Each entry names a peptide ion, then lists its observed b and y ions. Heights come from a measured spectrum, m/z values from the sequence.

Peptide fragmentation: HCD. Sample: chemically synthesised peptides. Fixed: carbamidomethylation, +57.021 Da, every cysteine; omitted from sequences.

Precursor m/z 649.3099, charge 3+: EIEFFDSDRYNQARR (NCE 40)
175.119	100	y1
243.134	24	b2
322.683	2	y5++
331.220	2	y2
372.177	7	b3
402.257	1	y3
404.215	14	y6++
482.265	19	y7++
583.295	13	y9++
640.808	5	y10++
644.359	2	y5
714.342	8	y11++
787.877	3	y12++
807.422	3	y6
852.398	7	y13++

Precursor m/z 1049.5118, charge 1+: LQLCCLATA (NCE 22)
242.150	4	b2
355.234	4	b3
515.265	12	b4
535.254	11	y5
675.295	24	b5
695.285	16	y6
788.379	57	b6
808.369	19	y7
859.416	100	b7
936.428	2	y8
960.464	64	b8

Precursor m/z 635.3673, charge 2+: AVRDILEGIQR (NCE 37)
171.113	15	b2
175.119	100	y1
327.214	11	b3
442.241	11	b4
473.283	33	y4
602.326	19	y5
715.410	27	y6
797.452	29	b7
828.494	29	y7
854.473	40	b8
943.521	30	y8
967.557	19	b9
1095.616	7	b10

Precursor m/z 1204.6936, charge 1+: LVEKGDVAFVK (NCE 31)
213.160	27	b2
246.181	15	y2
342.202	21	b3
393.250	19	y3
464.287	53	y4
470.297	10	b4
527.319	13	b5
563.355	80	y5
642.346	74	b6
678.382	24	y6
735.404	63	y7
741.414	90	b7
812.451	77	b8
863.499	51	y8
959.520	98	b9
992.541	39	y9
1058.588	100	b10

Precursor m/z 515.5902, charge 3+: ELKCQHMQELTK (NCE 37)
147.113	100	y1
243.134	15	b2
248.160	79	y2
361.245	33	y3
443.726	22	y7++
464.212	14	b7++
490.287	21	y4
528.242	22	b8++
531.260	5	b4
587.771	31	y9++
592.763	9	b9++
618.346	27	y5
651.818	36	y10++
659.318	4	b5
708.360	2	y11++
749.386	46	y6
886.445	23	y7
1014.504	4	y8
1055.476	7	b8
1174.534	6	y9
1184.519	3	b9

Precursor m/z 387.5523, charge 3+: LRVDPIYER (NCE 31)
175.119	39	y1
234.116	2	y3++
242.648	9	b4++
270.192	5	b2
291.174	5	b5++
304.162	11	y2
339.184	2	y5++
369.261	3	b3
467.225	100	y3
484.288	60	b4
580.309	6	y4
581.341	49	b5
677.362	3	y5
694.425	3	b6

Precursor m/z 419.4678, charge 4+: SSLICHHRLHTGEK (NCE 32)
147.113	21	y1
175.071	22	b2
276.155	2	y2
333.177	13	y3
372.200	13	y9+++
420.738	9	y7++
425.544	21	y10+++
434.225	21	y4
463.239	33	y11+++
489.267	32	y8++
500.933	21	y12+++
529.944	7	y13+++
557.797	48	y9++
571.283	7	y5
637.812	100	y10++
684.367	5	y6
694.354	60	y11++
840.469	6	y7
977.528	16	y8
1387.701	2	y11

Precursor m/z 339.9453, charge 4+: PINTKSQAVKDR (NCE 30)
175.119	77	y1
209.624	9	y3++
211.144	18	b2
290.146	41	y2
325.187	30	b3
382.879	14	y10+++
402.222	37	y7++
418.241	100	y3
426.235	17	b4
466.270	17	y8++
516.793	23	y9++
517.309	38	y4
573.815	37	y10++
588.346	58	y5
716.405	14	y6
803.437	40	y7

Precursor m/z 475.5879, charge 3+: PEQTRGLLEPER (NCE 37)
175.119	42	y1
201.111	3	y3++
227.103	16	b2
304.162	2	y2
306.659	2	b5++
335.169	3	b6++
355.161	2	b3
391.711	3	b7++
401.214	61	y3
448.253	1	b8++
485.277	3	y8++
530.257	14	y4
535.801	10	y9++
599.831	50	y10++
643.341	16	y5
664.352	100	y11++
669.331	2	b6
756.425	4	y6
782.416	6	b7
813.446	19	y7
895.500	2	b8
1024.542	5	b9

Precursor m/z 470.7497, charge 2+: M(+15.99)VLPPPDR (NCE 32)
175.119	16	y1
242.629	3	y4++
247.111	35	b2
291.156	13	y5++
360.195	30	b3
387.199	6	y3
484.251	16	y4
581.304	100	y5
694.388	28	y6
793.457	2	y7

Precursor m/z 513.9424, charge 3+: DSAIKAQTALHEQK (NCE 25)
147.113	58	y1
203.066	37	b2
258.145	12	b5++
271.140	9	y4++
274.103	14	b3
275.171	12	y2
327.682	12	y5++
387.187	7	b4
404.214	5	y3
408.217	16	b8++
443.735	5	b9++
477.754	5	y8++
513.272	98	y9++
541.273	30	y4
568.807	14	b11++
577.320	56	y10++
633.328	40	b12++
633.862	40	y11++
654.357	35	y5
669.380	100	y12++
697.357	16	b13++
712.896	5	y13++
725.394	12	y6
815.426	16	b8
826.442	9	y7
886.463	12	b9
999.547	5	b10

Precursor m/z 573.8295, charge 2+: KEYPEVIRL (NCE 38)
258.145	9	b2
288.203	5	y2
363.729	12	y6++
401.287	5	y3
421.208	9	b3
445.261	1	y7++
500.355	14	y4
629.398	15	y5
726.451	100	y6
746.372	1	b6
889.514	58	y7
1018.557	36	y8

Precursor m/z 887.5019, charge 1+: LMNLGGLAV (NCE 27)
189.123	5	y2
245.132	9	b2
359.175	98	b3
416.250	11	y5
472.259	41	b4
529.280	14	b5
529.334	20	y6
586.302	57	b6
643.377	29	y7
699.386	100	b7
770.423	88	b8
774.418	5	y8

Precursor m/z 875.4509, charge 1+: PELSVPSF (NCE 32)
227.103	100	b2
253.118	10	y2
340.187	81	b3
350.171	64	y3
427.219	59	b4
449.239	7	y4
526.287	18	b5